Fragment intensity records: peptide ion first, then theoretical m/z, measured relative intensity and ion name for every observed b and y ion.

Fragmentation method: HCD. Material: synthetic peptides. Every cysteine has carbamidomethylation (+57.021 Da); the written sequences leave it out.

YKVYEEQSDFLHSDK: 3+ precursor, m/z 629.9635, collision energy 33
147.113 26 y_1
243.619 9 y_4++
262.140 15 y_2
292.166 81 b_2
300.161 7 y_5++
342.174 3 b_5++
349.172 65 y_3
373.695 14 y_6++
391.234 56 b_3
406.695 5 b_6++
431.209 5 y_7++
470.724 2 b_7++
474.725 12 y_8++
486.231 100 y_4
514.240 2 b_8++
538.754 2 y_9++
554.297 9 b_4
599.315 47 y_5
603.275 13 y_10++
667.797 13 y_11++
683.340 16 b_5
746.383 53 y_6
749.328 39 y_12++
798.862 24 y_13++
812.383 19 b_6
861.410 38 y_7
862.910 10 y_14++
940.441 8 b_7
948.442 82 y_8
1076.501 18 y_9
1142.500 10 b_9
1205.543 22 y_10
1289.568 3 b_10
1334.586 19 y_11
1497.649 5 y_12

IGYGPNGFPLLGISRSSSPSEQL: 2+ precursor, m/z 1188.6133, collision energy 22
573.288 100 y_5
602.293 8 b_6
660.320 10 y_6
806.383 67 b_8
990.485 10 y_9
993.518 28 y_19++
994.515 12 b_20++
1016.520 31 b_10
1022.029 54 y_20++
1059.037 32 b_21++
1077.517 42 y_10
1103.561 14 y_21++
1123.066 32 b_22++
1129.604 28 b_11
1247.623 36 y_12
1570.844 38 y_15

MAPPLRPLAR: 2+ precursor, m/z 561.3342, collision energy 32
175.119 48 y_1
203.085 8 b_2
246.156 10 y_2
300.138 3 b_3
456.293 9 y_4
460.295 100 y_8++
495.814 14 y_9++
666.376 5 b_6
822.531 6 y_7
919.584 15 y_8
947.549 17 b_9

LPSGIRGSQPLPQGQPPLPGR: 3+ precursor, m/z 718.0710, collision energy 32
175.119 5 y_1
211.144 11 b_2
270.169 2 y_5++
318.695 19 y_6++
329.193 16 y_3
448.751 29 b_9++
475.264 2 y_9++
497.277 26 b_10++
523.791 18 y_10++
539.330 13 y_5
553.819 5 b_11++
602.346 2 b_12++
636.383 70 y_6
694.886 2 b_14++
764.441 5 y_7
768.436 2 b_8
821.463 25 y_8
896.495 45 b_9
949.521 7 y_9
971.534 9 y_19++
993.548 10 b_10
1020.061 4 y_20++
1046.574 100 y_10
1106.632 37 b_11
1516.823 4 b_15

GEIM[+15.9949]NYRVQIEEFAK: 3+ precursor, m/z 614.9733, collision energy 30
147.113 19 y_1
187.071 36 b_2
218.150 15 y_2
300.155 13 b_3
365.218 12 y_3
440.703 2 b_7++
447.191 2 b_4
494.261 14 y_4
560.311 22 y_9++
623.304 12 y_5
641.843 26 y_10++
698.865 78 y_11++
736.388 15 y_6
772.382 100 y_12++
828.924 48 y_13++
864.446 4 y_7
963.515 7 y_8

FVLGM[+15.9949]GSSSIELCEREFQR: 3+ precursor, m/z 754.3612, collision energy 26
175.119 2 y_1
247.144 51 b_2
360.228 8 b_3
417.250 3 b_4
564.285 4 b_5
569.277 4 y_8++
633.798 3 y_9++
690.340 3 y_10++
708.339 1 b_7
733.856 6 y_11++
735.390 1 y_5
777.372 12 y_12++
820.888 11 y_13++
849.399 56 y_14++
882.403 2 b_9
922.917 22 y_15++
951.428 100 y_16++
1007.970 99 y_17++
1057.504 2 y_18++

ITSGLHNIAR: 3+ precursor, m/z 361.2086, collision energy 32
175.119 30 y_1
215.139 7 b_2
246.156 14 y_2
305.675 86 y_5++
359.193 1 b_4
359.240 20 y_3
362.217 13 y_6++
390.727 18 y_7++
434.243 41 y_8++
454.253 2 b_9++
473.283 100 y_4
484.767 16 y_9++
610.342 94 y_5
723.426 10 y_6
780.448 30 y_7
867.480 9 y_8

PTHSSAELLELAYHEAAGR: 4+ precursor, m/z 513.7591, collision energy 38
175.119 12 y_1
199.108 10 b_2
212.103 3 b_4++
232.140 8 y_2
255.619 7 b_5++
291.138 7 b_6++
292.144 3 y_8+++
303.178 14 y_3
320.662 95 y_6++
336.167 10 b_3
355.659 28 b_7++
374.215 52 y_4
402.193 49 y_7++
412.201 13 b_8++
423.199 11 b_4
437.712 55 y_8++
494.254 58 y_9++
503.257 98 y_5
510.231 11 b_5
558.775 45 y_10++
581.268 28 b_6
615.317 32 y_11++
640.316 100 y_6
671.859 3 y_12++
710.310 93 b_7
803.379 54 y_7
823.394 40 b_8
874.417 48 y_8
875.426 20 b_16++
936.479 3 b_9
987.501 16 y_9
1065.521 3 b_10
1116.543 7 y_10

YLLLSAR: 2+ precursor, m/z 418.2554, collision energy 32
175.119 11 y_1
246.156 2 y_2
277.155 21 b_2
333.188 24 y_3
390.239 2 b_3
446.272 37 y_4
559.356 100 y_5
672.440 18 y_6

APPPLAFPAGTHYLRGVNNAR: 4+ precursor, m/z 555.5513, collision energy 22
169.097 28 b_2
266.150 4 b_3
400.551 2 y_10+++
453.241 3 y_12+++
476.287 3 b_5
509.271 98 y_14+++
531.794 8 y_9++
547.324 37 b_6
558.294 17 y_15+++
600.323 4 y_10++
619.667 3 y_17+++
650.847 2 y_11++
652.018 27 y_18+++
679.358 12 y_12++
684.369 100 y_19+++
694.392 24 b_7
714.876 8 y_13++
763.403 54 y_14++
836.937 2 y_15++
872.456 3 y_16++
977.524 2 y_18++

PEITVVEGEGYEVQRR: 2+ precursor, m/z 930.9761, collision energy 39
175.119 34 y_1
227.103 100 b_2
340.187 31 b_3
441.234 21 b_4
547.273 6 y_9++
558.347 5 y_4
710.863 3 y_12++
817.928 5 y_14++
907.474 5 y_7
1093.538 5 y_9
1222.581 4 y_10
1321.650 7 y_11

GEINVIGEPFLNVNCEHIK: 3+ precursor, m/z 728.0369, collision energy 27
147.113 25 y_1
187.071 9 b_2
260.197 52 y_2
300.155 15 b_3
414.198 9 b_4
450.224 5 y_7++
513.267 37 b_5
563.787 7 y_9++
626.351 7 b_6
685.848 100 y_11++
686.329 51 y_5
778.880 61 y_13++
800.372 31 y_6
812.415 14 b_8
835.422 89 y_14++
884.956 14 y_15++
899.440 11 y_7
941.978 17 y_16++
1013.483 37 y_8
1056.536 11 b_10
1370.688 14 y_11

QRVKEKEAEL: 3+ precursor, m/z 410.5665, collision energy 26
132.102 45 y_1
285.167 4 b_2
385.238 5 b_6++
449.759 5 b_7++
485.277 17 b_8++
512.330 4 b_4
549.799 100 b_9++